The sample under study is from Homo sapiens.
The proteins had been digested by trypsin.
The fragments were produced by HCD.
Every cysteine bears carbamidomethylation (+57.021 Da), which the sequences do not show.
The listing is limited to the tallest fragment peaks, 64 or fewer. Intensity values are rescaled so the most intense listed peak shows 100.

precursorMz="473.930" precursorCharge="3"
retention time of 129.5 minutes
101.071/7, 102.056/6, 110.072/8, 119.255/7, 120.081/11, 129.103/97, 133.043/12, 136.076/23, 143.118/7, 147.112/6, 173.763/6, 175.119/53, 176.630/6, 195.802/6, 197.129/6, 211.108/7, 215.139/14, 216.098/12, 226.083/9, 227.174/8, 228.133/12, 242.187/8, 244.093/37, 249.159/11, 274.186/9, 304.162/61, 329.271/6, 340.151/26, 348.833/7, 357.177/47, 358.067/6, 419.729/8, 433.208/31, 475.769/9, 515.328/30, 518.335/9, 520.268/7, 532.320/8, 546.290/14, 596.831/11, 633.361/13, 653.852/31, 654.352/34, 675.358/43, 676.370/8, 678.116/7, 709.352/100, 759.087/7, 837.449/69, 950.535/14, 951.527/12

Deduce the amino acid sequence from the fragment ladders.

Neutral mass 1418.768 Da (precursor m/z 473.930, 3+).

Start at 19.018 (water plus a proton) and follow the y series from the C-terminus:
y1 175.119: +156.101 = R
y2 304.162: +129.043 = E
y3 433.208: +129.046 = E
y4 546.290: +113.082 = L/I
y5 709.352: +163.062 = Y
y6 837.449: +128.097 = K
y7 950.535: +113.086 = L/I
MH+ - last y ion: 469.24 = residues not identified by this step

From the N-terminus, the b series, with one proton (1.007) as its origin:
b2 228.133: +227.126 = perhaps A + R, or L/I + N, or Q + V (order unknown)
b3 357.177: +129.044 = E

Between the cleavages of b 357.177 and y 950.535, by the precursor mass: 113.07 = L/I

What the steps support is [gap 227.126]ELLKYLEER; they leave the rest open. I and L are not distinguished.

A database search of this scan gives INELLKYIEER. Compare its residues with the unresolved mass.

227.126: IN, 227.127 by calculation
Total: 1418.777 Da calculated, 1418.768 Da from the precursor.

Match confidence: very likely, 90%
Fragment assignments:
102.06	Imm-E
136.08	Imm-Y
175.12	y1+
211.11	b2-NH3+
216.10	internal NE-CO
226.08	internal NE-H2O
227.17	internal LL
228.13	b2+
242.19	internal LK
244.09	internal NE
304.16	y2+
340.15	b3-NH3+
357.18	b3+
433.21	y3+
475.77	y7++
518.34	internal LLKY
546.29	y4+
596.83	y9++
653.85	y10++
654.35	y10++ 13C
709.35	y5+
837.45	y6+
950.54	y7+